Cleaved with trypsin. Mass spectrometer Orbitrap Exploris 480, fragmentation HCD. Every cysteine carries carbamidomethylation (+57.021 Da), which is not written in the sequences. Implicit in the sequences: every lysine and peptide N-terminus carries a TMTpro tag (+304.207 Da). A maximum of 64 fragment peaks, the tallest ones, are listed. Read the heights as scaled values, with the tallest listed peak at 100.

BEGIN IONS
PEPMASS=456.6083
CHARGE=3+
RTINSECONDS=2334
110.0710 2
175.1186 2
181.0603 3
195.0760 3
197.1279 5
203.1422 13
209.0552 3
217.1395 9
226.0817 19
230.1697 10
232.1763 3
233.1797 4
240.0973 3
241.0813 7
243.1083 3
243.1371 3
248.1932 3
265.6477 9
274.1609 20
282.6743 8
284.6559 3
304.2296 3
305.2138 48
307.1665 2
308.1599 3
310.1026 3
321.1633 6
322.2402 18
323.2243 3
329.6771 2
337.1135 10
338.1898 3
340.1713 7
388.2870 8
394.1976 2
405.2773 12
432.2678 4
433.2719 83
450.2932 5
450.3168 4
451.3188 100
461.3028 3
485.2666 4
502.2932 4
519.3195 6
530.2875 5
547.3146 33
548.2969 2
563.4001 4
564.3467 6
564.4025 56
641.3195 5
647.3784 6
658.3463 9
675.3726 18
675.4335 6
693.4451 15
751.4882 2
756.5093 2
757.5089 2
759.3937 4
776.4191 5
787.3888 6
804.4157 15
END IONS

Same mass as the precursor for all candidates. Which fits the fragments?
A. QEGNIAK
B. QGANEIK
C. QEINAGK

The answer is B.

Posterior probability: 90%
Peaks accounted for:
y1 451.3188
b1 433.2719
y2 564.4025
cleaved tag 305.2138
b4 675.3726
y3 693.4451
b5 804.4157
a1 405.2773
b4-NH3 658.3463
b5-NH3 787.3888
a4 647.3784
y3-H2O 675.4335
a5 776.4191
int. GAN 243.1083